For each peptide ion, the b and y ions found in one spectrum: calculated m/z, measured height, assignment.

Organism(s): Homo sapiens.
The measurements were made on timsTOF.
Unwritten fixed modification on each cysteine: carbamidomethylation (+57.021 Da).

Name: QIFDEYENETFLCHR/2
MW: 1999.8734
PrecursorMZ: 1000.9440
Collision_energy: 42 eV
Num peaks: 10
389.218 136 b3
472.209 999 y3
585.293 597 y4
633.288 429 b5
925.394 271 b7
962.451 212 y7
1039.437 206 b8
1076.494 386 y8
1168.479 174 b9
1368.600 271 y10

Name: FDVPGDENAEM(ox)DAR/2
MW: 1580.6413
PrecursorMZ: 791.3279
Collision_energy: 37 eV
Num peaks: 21
246.156 579 y2
263.103 808 b2
361.183 283 y3
362.171 532 b3
459.224 296 b4
508.218 381 y4
631.272 493 b6
637.261 605 y5
708.298 631 y6
760.315 631 b7
822.341 683 y7
874.358 322 b8
945.395 322 b9
951.384 559 y8
1066.411 776 y9
1074.438 263 b10
1123.432 361 y10
1220.485 999 y11
1221.473 618 b11
1319.553 230 y12
1336.500 592 b12

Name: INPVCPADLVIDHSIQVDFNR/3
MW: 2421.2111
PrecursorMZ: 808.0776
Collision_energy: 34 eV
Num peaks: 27
228.134 229 b2
325.187 128 b3
424.255 250 b4
436.230 149 y3
446.238 199 y7 2+
551.257 290 y4
558.283 444 y9 2+
584.286 170 b5
615.797 191 y10 2+
672.339 191 y11 2+
721.873 348 y12 2+
766.382 186 b14 2+
778.384 128 y6
778.415 266 y13 2+
835.928 356 y14 2+
871.447 138 y15 2+
891.468 165 y7
919.973 236 y16 2+
978.500 104 y8
980.487 88 b9
999.989 433 y17 2+
1049.523 191 y18 2+
1098.049 999 y19 2+
1155.071 295 y20 2+
1230.586 122 y10
1343.670 93 y11
1555.823 80 y13